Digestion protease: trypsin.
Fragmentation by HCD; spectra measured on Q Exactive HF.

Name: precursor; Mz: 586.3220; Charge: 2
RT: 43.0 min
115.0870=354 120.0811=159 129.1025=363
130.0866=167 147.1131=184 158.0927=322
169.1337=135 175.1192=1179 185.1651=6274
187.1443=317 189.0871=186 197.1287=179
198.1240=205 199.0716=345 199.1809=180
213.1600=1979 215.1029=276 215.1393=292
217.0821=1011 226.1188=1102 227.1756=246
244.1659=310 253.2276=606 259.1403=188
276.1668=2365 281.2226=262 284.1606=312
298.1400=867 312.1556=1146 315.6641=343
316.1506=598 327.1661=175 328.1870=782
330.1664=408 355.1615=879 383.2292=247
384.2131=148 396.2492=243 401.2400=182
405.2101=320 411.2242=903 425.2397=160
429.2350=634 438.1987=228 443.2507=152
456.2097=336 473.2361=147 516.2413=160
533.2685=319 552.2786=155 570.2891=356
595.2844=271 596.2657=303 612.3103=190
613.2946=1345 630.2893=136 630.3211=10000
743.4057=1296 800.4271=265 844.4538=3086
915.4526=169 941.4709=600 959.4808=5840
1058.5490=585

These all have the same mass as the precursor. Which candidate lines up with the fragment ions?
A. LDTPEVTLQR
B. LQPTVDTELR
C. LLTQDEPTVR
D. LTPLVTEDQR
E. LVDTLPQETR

E
b and y ions matched in the spectrum: 3 for A, 2 for B, 4 for C, 3 for D and 13 for E.

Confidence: 99%
Explained peaks: 175.1192 = y1 | 276.1668 = y2 | 405.2101 = y3 | 533.2685 = y4 | 630.3211 = y5 | 315.6641 = y5++ | 743.4057 = y6 | 844.4538 = y7 | 959.4808 = y8 | 1058.5490 = y9 | 213.1600 = b2 | 328.1870 = b3 | 429.2350 = b4 | 158.0927 = y1-NH3 | 259.1403 = y2-NH3 | 516.2413 = y4-NH3 | 612.3103 = y5-H2O | 613.2946 = y5-NH3 | 941.4709 = y8-H2O | 411.2242 = b4-H2O | 185.1651 = a2 | 401.2400 = a4 | 187.1443 = int TL-CO | 189.0871 = int DT-CO | 197.1287 = int TL-H2O | 198.1240 = int PQ-CO | 199.0716 = int DT-H2O | 215.1029 = int VD | 215.1393 = int TL | 217.0821 = int DT | 226.1188 = int PQ | 298.1400 = int VDT-H2O | 312.1556 = int DTL-H2O | 316.1506 = int VDT | 330.1664 = int DTL | 355.1615 = int PQE | 456.2097 = int PQET